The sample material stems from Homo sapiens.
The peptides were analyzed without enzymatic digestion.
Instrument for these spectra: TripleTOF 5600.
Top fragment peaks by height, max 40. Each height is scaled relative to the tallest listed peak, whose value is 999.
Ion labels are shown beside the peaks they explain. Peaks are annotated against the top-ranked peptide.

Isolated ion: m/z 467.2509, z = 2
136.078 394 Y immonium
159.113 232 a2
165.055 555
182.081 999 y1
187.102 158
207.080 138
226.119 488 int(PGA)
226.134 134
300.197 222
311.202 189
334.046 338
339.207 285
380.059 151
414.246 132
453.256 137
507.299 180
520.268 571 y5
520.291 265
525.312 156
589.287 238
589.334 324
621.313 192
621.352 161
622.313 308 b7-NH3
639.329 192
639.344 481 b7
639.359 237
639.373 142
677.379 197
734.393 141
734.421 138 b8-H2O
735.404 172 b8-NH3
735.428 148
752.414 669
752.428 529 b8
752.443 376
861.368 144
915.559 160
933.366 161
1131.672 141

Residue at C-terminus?
Y, that is, tyrosine.

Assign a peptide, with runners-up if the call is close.
SVINPGAIY (confident)